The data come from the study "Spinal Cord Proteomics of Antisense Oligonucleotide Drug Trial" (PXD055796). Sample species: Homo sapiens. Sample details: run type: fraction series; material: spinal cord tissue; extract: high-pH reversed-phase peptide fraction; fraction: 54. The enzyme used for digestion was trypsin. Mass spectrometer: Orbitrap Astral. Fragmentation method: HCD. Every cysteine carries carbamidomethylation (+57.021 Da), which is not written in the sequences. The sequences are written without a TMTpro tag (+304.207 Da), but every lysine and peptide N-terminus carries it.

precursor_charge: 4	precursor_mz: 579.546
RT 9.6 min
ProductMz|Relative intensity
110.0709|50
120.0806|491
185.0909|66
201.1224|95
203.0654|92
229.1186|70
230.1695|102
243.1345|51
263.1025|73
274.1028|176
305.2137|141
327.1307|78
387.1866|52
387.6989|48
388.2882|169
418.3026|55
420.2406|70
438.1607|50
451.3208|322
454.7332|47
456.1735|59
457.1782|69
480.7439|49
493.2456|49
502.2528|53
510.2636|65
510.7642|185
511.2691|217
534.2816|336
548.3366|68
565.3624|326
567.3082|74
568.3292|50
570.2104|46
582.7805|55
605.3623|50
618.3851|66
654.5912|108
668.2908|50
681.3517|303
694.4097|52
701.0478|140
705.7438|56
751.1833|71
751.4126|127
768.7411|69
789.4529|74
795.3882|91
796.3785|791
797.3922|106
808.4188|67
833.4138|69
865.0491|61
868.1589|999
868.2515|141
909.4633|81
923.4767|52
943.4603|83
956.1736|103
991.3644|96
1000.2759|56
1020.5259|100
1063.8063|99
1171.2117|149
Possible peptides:
  DGGFDLSDALPDNENK (prob. 99%)
PTMs: only the fixed ones
Theoretical neutral mass: 2314.1574 Da
Intensity explained: 49%
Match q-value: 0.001
Precursor neutral mass: 2314.155 Da
Specificity: one end was not made by the enzyme
Matched peaks:
451.3208  y1
565.3624  y2
694.4097  y3
923.4767  y5
1020.5259  y6
510.7642  y6^2
567.3082  y7^2
420.2406  b1
534.2816  b3
681.3517  b4
796.3785  b5
909.4633  b6
548.3366  y2-17
502.2528  y6-17^2
274.1028  int SDA
327.1307  int PDN
387.1866  int LSDA
456.1735  int PDNE
570.2104  int PDNEN
120.0806  immonium F
305.2137  tag ion
511.2691  y6^2 M+1